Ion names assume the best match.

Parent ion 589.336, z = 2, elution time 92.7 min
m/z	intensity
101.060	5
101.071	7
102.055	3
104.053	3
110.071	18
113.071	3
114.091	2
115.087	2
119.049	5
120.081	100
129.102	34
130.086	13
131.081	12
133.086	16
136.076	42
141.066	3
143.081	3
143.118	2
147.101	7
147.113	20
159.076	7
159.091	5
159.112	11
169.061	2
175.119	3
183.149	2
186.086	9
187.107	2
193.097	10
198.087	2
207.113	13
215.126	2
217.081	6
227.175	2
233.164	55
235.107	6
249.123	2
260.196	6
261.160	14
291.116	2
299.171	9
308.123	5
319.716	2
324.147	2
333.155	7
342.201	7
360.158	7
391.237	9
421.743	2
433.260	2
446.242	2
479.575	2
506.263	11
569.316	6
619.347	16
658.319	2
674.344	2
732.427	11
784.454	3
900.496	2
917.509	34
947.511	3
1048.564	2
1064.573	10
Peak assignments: {"147.113": "y1 +K", "260.196": "y2 +L", "391.237": "y3 +M", "506.263": "y4 +D", "619.347": "y5 +L", "732.427": "y6 +L", "917.509": "y8 +GQ", "1064.573": "y9 +F", "261.160": "b2 +LF", "446.242": "b4 +GQ", "129.102": "y1-H2O", "130.086": "y1-NH3", "421.743": "y7-H2O^2", "233.164": "a2", "186.086": "int GQ", "227.175": "int LL", "299.171": "int GQL", "333.155": "int FGQ", "342.201": "int LLD", "360.158": "int LDM", "101.071": "imm Q", "104.053": "imm M", "120.081": "imm F"}
Proposed sequence: LFGQLLDMLK, 0.99
Elemental formula: C55H92N12O14S; Observed mass: 1176.657 Da; Residues the ladder does not order: G3-Q4

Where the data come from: Species of origin: Drosophila melanogaster. The peptides result from digestion with trypsin. Fragmentation by HCD; spectra measured on Q Exactive.